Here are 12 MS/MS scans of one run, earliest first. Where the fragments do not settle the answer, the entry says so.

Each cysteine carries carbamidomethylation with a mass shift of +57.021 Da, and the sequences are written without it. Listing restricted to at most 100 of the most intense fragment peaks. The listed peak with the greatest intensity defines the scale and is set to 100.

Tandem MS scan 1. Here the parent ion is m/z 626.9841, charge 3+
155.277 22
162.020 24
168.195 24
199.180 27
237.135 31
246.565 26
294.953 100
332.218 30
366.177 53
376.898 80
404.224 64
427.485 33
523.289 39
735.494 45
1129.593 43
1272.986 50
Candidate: none found

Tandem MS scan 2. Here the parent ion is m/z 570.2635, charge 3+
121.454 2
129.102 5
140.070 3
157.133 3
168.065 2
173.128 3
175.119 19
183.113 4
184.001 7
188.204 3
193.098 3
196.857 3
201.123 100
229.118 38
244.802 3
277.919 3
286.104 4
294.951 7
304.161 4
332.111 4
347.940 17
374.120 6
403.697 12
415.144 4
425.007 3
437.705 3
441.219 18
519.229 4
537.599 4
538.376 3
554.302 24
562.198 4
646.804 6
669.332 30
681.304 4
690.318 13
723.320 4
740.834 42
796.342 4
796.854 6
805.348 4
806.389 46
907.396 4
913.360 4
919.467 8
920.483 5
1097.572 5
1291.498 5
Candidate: VETSDEEIHDLHQ(+0.98)R
P(correct): 99%
Other contenders: n/a
Mods: deamidation on Q13; Formula: C70H109N21O29
Fragment annotation:
201.123: a2+
806.389: y6+
740.834: y12++
229.118: b2+
669.332: y5+
554.302: y4+
175.119: y1+
441.219: y3+
690.318: y11++
403.697: y6++
919.467: y7+
796.854: y13-NH3++
646.804: y10++
374.120: internal DEE
796.342: y13-H2O++
304.161: y2+
805.348: y13++
681.304: y11-H2O++

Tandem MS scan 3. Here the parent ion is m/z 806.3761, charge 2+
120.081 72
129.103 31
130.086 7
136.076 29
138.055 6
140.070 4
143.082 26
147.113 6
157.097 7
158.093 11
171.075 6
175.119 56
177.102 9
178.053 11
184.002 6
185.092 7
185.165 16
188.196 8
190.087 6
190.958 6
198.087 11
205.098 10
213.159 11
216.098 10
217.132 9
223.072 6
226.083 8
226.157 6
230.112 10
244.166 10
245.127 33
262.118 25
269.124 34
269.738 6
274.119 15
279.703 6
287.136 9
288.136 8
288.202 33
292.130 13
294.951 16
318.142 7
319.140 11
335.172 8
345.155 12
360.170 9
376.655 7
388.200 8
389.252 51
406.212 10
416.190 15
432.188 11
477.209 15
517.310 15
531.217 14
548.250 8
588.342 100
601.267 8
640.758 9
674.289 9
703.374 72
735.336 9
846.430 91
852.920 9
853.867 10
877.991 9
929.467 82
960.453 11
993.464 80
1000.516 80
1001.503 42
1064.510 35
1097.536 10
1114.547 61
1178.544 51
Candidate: AASGFNAM(+15.99)E(+14.02)DAQTLR
P(correct): 90%
Other contenders: n/a
Mods: oxidation on M8 and methylation on E9; Formula: C66H106N20O25S
Fragment annotation:
588.342: y5+
846.430: y7+
929.467: y8-CH4SO+
993.464: y8+
703.374: y6+
120.081: immonium F
1114.547: y10-CH4SO+
175.119: y1+
389.252: y3+
1178.544: y10+
1064.510: y9+
269.124: b4-H2O+
288.202: y2+
143.082: b2+
262.118: internal FN
517.310: y4+
274.119: internal SGF-H2O
416.190: b5-H2O+
531.217: b6-NH3+
292.130: internal SGF
198.087: internal ASG-H2O
319.140: internal GFN
158.093: y1-NH3+
205.098: internal GF
216.098: internal ASG
230.112: b3+
735.336: y13++
177.102: internal GF-CO
287.136: b4+
601.267: b7-H2O+
548.250: b6+

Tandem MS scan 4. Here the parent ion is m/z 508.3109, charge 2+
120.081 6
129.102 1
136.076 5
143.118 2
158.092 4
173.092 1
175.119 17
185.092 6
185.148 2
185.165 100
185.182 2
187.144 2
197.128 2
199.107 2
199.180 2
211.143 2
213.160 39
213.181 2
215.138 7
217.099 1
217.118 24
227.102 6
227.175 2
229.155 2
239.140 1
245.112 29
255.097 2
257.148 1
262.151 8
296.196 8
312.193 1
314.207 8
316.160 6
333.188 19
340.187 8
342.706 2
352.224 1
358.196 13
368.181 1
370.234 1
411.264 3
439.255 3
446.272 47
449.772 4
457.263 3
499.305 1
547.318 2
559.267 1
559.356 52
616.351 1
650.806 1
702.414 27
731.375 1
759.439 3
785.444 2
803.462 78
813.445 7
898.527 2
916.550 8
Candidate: VLTE(+14.02)IIASR
P(correct): 90%
Other contenders: n/a
Mods: methylation on E4; Formula: C45H82N12O14
Fragment annotation:
185.165: a2+
803.462: y7+
559.356: y5+
446.272: y4+
213.160: b2+
245.112: internal TE(+14.02)
702.414: y6+
217.118: internal TE(+14.02)-CO
333.188: y3+
175.119: y1+
358.196: internal LTE(+14.02)
340.187: internal LTE(+14.02)-H2O
314.207: b3+
916.550: y8+
262.151: y2+
296.196: b3-H2O+
215.138: internal LT
227.102: internal TE(+14.02)-H2O
316.160: y3-NH3+
158.092: y1-NH3+
449.772: y8-H2O++
439.255: b4-H2O+
457.263: b4+
785.444: y7-H2O+
342.706: y6-H2O++
898.527: y8-H2O+
227.175: internal II
187.144: internal LT-CO
197.128: internal LT-H2O
199.180: internal II-CO
229.155: internal E(+14.02)I-CO
257.148: internal E(+14.02)I
352.224: internal E(+14.02)II-H2O
239.140: internal E(+14.02)I-H2O
499.305: p-H2O++
370.234: internal E(+14.02)II

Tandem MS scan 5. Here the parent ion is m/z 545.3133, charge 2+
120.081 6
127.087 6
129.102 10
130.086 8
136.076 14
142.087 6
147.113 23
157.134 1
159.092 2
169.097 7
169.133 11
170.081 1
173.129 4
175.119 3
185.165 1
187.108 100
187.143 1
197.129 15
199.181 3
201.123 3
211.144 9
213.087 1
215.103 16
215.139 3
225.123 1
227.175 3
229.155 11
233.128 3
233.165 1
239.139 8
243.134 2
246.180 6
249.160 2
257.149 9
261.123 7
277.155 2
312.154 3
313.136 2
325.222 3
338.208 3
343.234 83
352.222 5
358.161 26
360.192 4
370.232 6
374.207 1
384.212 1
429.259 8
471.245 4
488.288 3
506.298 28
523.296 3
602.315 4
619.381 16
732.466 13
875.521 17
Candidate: DVE(+14.02)LLYPVK
P(correct): 90%
Other contenders: n/a
Mods: methylation on E3; Formula: C52H84N10O15
Fragment annotation:
187.108: a2+
343.234: y3+
506.298: y4+
358.161: b3+
147.113: y1+
875.521: y7+
215.103: b2+
619.381: y5+
197.129: internal PV
136.076: immonium Y
732.466: y6+
169.133: internal PV-CO
229.155: y2-NH3+
129.102: y1-H2O+
257.149: internal E(+14.02)L
130.086: y1-NH3+
429.259: y7-H2O++
239.139: internal E(+14.02)L-H2O
261.123: internal YP
370.232: internal E(+14.02)LL
246.180: y2+
352.222: internal E(+14.02)LL-H2O
360.192: internal YPV
471.245: b4+
325.222: y3-H2O+
215.139: internal VE(+14.02)-CO
199.181: internal LL-CO
488.288: y4-H2O+
227.175: internal LL
233.128: internal YP-CO
249.160: internal LY-CO
243.134: internal VE(+14.02)
277.155: internal LY
225.123: internal VE(+14.02)-H2O
374.207: internal LYP

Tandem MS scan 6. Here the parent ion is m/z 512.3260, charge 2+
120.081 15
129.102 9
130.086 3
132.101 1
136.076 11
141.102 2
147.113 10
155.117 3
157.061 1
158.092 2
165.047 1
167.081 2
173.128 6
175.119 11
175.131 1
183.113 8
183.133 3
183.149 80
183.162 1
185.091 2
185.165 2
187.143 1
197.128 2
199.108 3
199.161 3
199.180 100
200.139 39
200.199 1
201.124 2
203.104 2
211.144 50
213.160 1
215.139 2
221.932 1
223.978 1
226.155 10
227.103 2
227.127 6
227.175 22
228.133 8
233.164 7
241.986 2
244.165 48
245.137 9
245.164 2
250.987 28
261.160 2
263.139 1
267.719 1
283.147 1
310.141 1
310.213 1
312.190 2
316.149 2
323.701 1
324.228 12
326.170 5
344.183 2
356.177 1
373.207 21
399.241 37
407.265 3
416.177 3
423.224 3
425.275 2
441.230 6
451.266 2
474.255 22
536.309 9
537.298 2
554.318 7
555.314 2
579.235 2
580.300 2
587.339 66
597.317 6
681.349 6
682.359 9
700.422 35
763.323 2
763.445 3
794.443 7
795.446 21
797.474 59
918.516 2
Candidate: no confident match

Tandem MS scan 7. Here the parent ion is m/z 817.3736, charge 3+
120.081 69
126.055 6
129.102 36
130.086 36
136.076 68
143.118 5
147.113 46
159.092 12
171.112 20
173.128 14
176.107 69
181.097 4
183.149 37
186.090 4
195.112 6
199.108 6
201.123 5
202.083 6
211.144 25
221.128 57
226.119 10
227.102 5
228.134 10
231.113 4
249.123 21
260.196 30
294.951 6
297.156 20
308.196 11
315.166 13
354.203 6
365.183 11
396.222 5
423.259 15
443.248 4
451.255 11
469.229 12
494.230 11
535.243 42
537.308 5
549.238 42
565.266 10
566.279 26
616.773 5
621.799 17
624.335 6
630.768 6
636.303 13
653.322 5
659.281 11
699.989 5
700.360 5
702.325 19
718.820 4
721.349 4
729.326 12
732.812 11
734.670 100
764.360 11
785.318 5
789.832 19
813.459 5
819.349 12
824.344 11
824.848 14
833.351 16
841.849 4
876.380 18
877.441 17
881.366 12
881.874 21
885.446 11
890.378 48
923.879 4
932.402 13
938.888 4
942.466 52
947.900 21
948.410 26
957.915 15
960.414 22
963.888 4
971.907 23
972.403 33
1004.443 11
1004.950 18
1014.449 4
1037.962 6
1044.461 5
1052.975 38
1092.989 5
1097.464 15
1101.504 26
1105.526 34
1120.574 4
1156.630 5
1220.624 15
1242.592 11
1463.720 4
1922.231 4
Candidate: FTPPLE(+14.02)DSCFHYGFNSNYLK
P(correct): 90%
Other contenders: n/a
Mods: methylation on E6; Formula: C114H156N26O33S
Fragment annotation:
734.670: y18+++
120.081: immonium F
136.076: immonium Y
221.128: a2+
942.466: y8+
147.113: y1+
1052.975: y17++
129.102: y1-H2O+
130.086: y1-NH3+
1105.526: y9+
260.196: y2+
1101.504: y18++
948.410: b16-H2O++
566.279: internal PPLE(+14.02)D
249.123: b2+
947.900: y15++
1004.950: y16++ isotope
876.380: y14++
621.799: y10++
423.259: y3+
469.229: internal PLE(+14.02)D
1242.592: y10+
451.255: internal PPLE(+14.02)
1004.443: y16++
885.446: y7+
308.196: internal PPL
354.203: internal PLE(+14.02)
624.335: y5+
1044.461: y17-NH3++
537.308: y4+
1092.989: y18-NH3++
721.349: y6-NH3+
938.888: y15-H2O++
231.113: b2-H2O+

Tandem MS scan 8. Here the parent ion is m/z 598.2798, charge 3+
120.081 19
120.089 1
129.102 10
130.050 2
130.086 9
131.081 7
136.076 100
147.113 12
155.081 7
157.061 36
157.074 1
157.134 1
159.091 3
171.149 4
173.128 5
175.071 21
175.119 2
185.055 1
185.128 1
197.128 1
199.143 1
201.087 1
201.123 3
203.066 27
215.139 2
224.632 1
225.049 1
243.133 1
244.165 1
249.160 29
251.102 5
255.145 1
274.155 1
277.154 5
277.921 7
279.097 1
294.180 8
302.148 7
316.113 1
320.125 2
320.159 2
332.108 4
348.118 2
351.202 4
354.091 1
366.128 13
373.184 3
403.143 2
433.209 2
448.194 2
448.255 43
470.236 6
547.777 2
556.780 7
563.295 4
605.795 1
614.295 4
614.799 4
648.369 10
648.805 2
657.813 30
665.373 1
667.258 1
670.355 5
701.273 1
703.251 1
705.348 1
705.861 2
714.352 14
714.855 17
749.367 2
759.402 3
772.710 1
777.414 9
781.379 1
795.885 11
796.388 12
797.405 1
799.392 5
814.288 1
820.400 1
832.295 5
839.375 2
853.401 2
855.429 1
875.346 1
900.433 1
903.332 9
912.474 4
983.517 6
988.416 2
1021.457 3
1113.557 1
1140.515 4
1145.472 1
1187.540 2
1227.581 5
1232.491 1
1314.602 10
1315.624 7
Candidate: SDYISDEALESLPGFK and a sodium ion in place of a proton (+21.982 Da), position not fixed by the fragments
P(correct): 90%
Other contenders: n/a
Fragment annotation:
136.076: immonium Y
448.255: y4+
657.813: y12++
203.066: b2+
175.071: a2+
120.081: immonium F
714.855: y13++ isotope
714.352: y13++
366.128: b3+
796.388: y14++ isotope
147.113: y1+
795.885: y14++
1314.602: y12+
648.369: y6+
129.102: y1-H2O+
130.086: y1-NH3+
294.180: y2+
556.780: y10++
302.148: internal PGF
155.081: internal PG
983.517: y9+
799.392: y7+
277.154: y2-NH3+
173.128: internal IS-CO
251.102: internal DY-CO
1227.581: y11+
614.799: y11++ isotope
614.295: y11++
351.202: y3+
912.474: y8+
332.108: internal SDE
201.123: internal IS
648.805: y12-H2O++
403.143: internal SDEA
547.777: y10-H2O++
853.401: y15++
348.118: b3-H2O+
279.097: internal DY
705.348: y13-H2O++
1232.491: b11+
201.087: internal EA
1145.472: b10+
316.113: internal DEA
185.128: internal AL
224.632: y4++
185.055: b2-H2O+
781.379: y7-H2O+
157.134: internal AL-CO

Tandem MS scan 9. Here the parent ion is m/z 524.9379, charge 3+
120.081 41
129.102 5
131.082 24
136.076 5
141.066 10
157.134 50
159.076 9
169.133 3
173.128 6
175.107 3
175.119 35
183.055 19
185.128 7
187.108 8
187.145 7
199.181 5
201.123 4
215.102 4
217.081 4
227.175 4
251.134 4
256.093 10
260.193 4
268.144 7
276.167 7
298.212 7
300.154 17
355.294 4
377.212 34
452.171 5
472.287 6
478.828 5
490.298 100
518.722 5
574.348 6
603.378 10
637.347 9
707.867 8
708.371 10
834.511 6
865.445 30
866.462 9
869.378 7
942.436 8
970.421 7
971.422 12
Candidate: GTDVNVFNTILTTR + a sodium ion in place of a proton (+21.982 Da) (site open)
P(correct): 90%
Other contenders: n/a
Fragment annotation:
490.298: y4+
120.081: immonium F
175.119: y1+
377.212: y3+
131.082: a2+
141.066: b2-H2O+
603.378: y5+
708.371: y12++ isotope
159.076: b2+
707.867: y12++
276.167: y2+
970.421: b9+
869.378: b8+
472.287: y4-H2O+
452.171: internal TD(+21.98)VN
199.181: internal IL-CO
227.175: internal IL

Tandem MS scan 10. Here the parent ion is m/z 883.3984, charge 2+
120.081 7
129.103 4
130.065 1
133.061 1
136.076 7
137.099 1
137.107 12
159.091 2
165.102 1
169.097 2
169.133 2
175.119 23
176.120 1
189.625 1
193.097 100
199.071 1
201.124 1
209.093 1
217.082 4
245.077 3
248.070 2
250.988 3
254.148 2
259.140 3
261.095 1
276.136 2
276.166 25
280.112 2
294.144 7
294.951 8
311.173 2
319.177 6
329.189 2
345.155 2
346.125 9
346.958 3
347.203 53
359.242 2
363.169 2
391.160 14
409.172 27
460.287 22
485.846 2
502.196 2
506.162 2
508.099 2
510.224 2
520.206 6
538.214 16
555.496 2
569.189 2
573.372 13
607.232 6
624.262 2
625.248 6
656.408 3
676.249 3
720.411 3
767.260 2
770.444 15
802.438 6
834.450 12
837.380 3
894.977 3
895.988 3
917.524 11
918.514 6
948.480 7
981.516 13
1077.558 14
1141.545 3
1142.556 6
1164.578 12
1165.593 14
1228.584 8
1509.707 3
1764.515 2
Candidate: unknown

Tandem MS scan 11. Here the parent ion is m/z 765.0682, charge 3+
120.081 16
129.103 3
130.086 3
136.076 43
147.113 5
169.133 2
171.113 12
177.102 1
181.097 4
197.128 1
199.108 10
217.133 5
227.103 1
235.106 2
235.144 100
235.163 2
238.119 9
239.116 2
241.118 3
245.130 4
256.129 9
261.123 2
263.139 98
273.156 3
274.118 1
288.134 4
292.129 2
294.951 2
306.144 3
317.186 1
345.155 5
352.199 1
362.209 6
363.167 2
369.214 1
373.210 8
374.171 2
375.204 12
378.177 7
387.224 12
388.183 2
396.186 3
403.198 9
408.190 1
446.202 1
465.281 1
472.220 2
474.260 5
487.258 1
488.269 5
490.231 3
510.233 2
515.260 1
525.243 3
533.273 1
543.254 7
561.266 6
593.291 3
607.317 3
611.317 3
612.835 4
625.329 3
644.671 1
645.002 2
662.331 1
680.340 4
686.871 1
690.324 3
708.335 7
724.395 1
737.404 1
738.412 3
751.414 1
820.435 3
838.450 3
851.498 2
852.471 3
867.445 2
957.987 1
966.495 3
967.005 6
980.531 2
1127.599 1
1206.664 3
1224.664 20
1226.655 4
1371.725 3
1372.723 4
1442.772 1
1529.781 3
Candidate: VYVPTGFSAFPFELLHTPE(+14.02)K
P(correct): 85%
Other contenders: n/a
Mods: methylation on E19; Formula: C112H161N23O29
Fragment annotation:
235.144: a2+
263.139: b2+
136.076: immonium Y
1224.664: y10+
120.081: immonium F
387.224: y3+
171.113: internal PT-CO
199.108: internal PT
403.198: internal PTGF
256.129: internal PTG
238.119: internal PTG-H2O
362.209: b3+
561.266: internal PTGFSA
967.005: y17++ isotope
488.269: y4+
147.113: y1+
1372.723: y11+ isotope
612.835: y10++
245.130: b2-H2O+
288.134: internal TGF-H2O
181.097: internal PT-H2O
1206.664: y10-H2O+
625.329: y5+
966.495: y17++
130.086: y1-NH3+
129.103: y1-H2O+
241.118: internal PE(+14.02)
607.317: y5-H2O+
306.144: internal TGF
1371.725: y11+
738.412: y6+
1529.781: y13+
490.231: internal PTGFS
980.531: y8+
645.002: y17+++ isotope
851.498: y7+
239.116: internal HT
292.129: internal GFS
374.171: internal PFE
169.133: internal VP-CO
867.445: y15++
363.167: internal GFSA
235.106: internal FS
1127.599: y9+
274.118: internal GFS-H2O
465.281: internal LLHT
352.199: internal LHT
197.128: internal VP
644.671: y17+++
369.214: y3-H2O+
957.987: y17-NH3++
1442.772: y12+

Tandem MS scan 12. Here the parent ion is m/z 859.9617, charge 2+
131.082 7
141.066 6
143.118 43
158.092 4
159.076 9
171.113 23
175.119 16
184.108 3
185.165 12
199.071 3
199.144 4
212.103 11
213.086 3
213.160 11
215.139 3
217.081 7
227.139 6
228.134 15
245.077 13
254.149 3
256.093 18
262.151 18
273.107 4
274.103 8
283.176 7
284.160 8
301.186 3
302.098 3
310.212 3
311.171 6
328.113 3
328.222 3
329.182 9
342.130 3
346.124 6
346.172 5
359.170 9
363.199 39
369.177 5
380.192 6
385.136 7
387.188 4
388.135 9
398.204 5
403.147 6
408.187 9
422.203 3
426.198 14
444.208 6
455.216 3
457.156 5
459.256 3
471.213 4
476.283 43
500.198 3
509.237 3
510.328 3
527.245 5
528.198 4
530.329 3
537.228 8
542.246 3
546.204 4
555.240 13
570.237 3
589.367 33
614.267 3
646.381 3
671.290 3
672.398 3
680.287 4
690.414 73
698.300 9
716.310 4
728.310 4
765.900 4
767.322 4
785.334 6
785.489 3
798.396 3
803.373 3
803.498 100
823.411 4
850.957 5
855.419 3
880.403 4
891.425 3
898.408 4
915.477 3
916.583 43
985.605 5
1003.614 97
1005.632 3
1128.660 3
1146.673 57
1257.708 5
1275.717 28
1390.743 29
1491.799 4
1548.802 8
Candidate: GLGTDEE(+14.02)SILTLLTSR
P(correct): 90%
Other contenders: n/a
Mods: methylation on E7; Formula: C73H127N19O28
Fragment annotation:
803.498: y7+
1003.614: y9+
690.414: y6+
1146.673: y10+
916.583: y8+
476.283: y4+
143.118: a2+
363.199: y3+
589.367: y5+
1390.743: y12+
1275.717: y11+
171.113: b2+
256.093: internal GTD-H2O
262.151: y2+
175.119: y1+
228.134: b3+
426.198: b5-H2O+
245.077: internal DE
555.240: b6-H2O+
329.182: b4+
698.300: b7-H2O+
159.076: internal GT
388.135: internal DEE(+14.02)
274.103: internal GTD
1548.802: y14+
131.082: internal GT-CO
217.081: internal TD
311.171: b4-H2O+
785.334: b8-H2O+
141.066: internal GT-H2O
346.124: internal TDE
403.147: internal GTDE
444.208: b5+
850.957: p-H2O++
985.605: y9-H2O+
1257.708: y11-H2O+
346.172: y3-NH3+
898.408: b9-H2O+
387.188: internal LGTD
765.900: y14-H2O++
273.107: internal EE(+14.02)
1491.799: y13+
158.092: y1-NH3+
716.310: b7+
785.489: y7-H2O+
672.398: y6-H2O+
301.186: a4+
199.071: internal TD-H2O
459.256: y4-NH3+
215.139: internal LT
310.212: internal ILT-H2O
1128.660: y10-H2O+
328.113: internal TDE-H2O
328.222: internal ILT

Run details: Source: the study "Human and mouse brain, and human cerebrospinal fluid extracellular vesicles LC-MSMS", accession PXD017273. The study covers Homo sapiens and Mus musculus. The study develops and quality-controls protocols for separating extracellular vesicles from human and mouse brain tissue and from human cerebrospinal fluid, characterising them biophysically and by proteomics. This deposited run covers the proteome of extracellular vesicles isolated from human cerebrospinal fluid. Conditions of this sample: material: cerebrospinal fluid extracellular vesicles; extract: phosphatidylserine affinity capture (MagCapture), in-gel digestion. The digesting enzyme was trypsin. Acquisition details: instrument Q Exactive HF, fragmentation HCD.